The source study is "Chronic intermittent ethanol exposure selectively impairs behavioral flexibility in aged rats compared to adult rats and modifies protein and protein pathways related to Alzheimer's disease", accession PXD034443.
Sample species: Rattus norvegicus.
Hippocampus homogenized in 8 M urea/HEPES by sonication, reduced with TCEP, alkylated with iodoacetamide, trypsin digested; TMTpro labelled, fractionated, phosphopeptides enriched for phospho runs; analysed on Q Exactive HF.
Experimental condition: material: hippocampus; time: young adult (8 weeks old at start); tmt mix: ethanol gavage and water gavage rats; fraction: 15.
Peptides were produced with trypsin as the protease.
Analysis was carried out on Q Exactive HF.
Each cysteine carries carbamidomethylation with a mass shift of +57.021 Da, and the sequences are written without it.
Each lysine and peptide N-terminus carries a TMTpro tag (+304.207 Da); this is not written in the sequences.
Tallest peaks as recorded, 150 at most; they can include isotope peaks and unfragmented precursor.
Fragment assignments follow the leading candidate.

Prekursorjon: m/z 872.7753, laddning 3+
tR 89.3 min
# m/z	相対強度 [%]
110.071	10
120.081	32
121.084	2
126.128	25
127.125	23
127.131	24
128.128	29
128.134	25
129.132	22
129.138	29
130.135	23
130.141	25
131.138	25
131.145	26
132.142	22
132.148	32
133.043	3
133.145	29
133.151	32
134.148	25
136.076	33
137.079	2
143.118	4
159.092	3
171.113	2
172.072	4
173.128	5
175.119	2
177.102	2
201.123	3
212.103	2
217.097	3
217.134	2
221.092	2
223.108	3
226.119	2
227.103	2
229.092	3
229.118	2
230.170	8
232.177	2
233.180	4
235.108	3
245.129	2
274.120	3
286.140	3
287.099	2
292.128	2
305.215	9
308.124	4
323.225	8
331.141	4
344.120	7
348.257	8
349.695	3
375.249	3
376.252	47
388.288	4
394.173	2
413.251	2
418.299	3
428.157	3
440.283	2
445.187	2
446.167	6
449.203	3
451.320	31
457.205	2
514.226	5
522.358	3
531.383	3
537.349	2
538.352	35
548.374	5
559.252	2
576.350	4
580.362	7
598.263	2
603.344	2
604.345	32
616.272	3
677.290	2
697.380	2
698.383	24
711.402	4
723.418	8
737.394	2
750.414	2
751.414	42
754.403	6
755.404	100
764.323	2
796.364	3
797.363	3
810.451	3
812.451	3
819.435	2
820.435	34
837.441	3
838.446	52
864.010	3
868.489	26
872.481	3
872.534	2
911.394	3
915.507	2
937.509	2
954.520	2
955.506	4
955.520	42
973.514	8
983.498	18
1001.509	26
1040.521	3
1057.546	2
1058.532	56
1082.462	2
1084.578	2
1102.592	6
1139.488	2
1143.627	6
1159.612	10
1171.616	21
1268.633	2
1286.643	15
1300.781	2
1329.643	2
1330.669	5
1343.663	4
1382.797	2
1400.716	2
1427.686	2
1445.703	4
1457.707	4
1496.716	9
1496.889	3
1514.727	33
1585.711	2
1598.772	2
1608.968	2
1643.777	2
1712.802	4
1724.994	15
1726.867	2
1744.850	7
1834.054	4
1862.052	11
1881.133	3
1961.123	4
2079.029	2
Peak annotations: 451.32 y1 +K; 538.35 y2 +S; 698.38 y3 +C; 349.70 y3++; 755.40 y4 +G; 868.49 y5 +L; 955.52 y6 +S; 1102.59 y7 +F; 1159.61 y8 +G; 1330.67 y10 +GN; 1445.70 y11 +D; 376.25 b1 +A; 604.35 b3 +PM; 751.41 b4 +F; 838.45 b5 +S; 1001.51 b6 +Y; 1058.53 b7 +G; 1171.62 b8 +I; 1286.64 b9 +D; 1343.66 b10 +G; 1457.71 b11 +N; 1514.73 b12 +G; 737.39 y4-H2O; 937.51 y6-H2O; 1084.58 y7-H2O; 1427.69 y11-H2O; 1598.77 y13-NH3; 820.44 b5-H2O; 983.50 b6-H2O; 1040.52 b7-H2O; 1268.63 b9-H2O; 1496.72 b12-H2O; 1643.78 b13-H2O; 348.26 a1; 576.35 a3; 723.42 a4; 810.45 a5; 973.51 a6; 1143.63 a8; 143.12 GI-CO internal; 171.11 GI internal; 172.07 GN internal; 173.13 SL-CO internal; 201.12 SL internal; 217.10 FS-H2O internal; 221.09 YG internal; 229.09 GNG internal; 229.12 ID internal; 235.11 FS internal; 274.12 GFS-H2O internal; 286.14 GID internal; 287.10 DGN internal; 292.13 GFS internal; 308.12 SYG internal; 344.12 DGNG internal; 449.20 YGID internal; 120.08 imm(F); 133.04 imm(C(cam)); 136.08 imm(Y); 305.22 tag ion; 126.13 reporter; 127.13 reporter; 127.13 reporter; 128.13 reporter; 128.13 reporter; 129.13 reporter; 129.14 reporter; 130.14 reporter; 130.14 reporter; 131.14 reporter; 131.15 reporter; 132.14 reporter; 132.15 reporter; 133.15 reporter; 133.15 reporter; 134.15 reporter; 121.08 imm(F) isotope; 137.08 imm(Y) isotope
ID: APMFSYGIDGNGFSLGCSK, almost certain, 99%
PTMs: only the fixed ones; Calculated mass: 2615.3009 Da; Mass error: +1.2 ppm; Intensity explained: 84%; Bonds covered: 17 of 18; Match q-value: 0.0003; Observed mass: 2615.304 Da; Residues the ladder does not order: P2-M3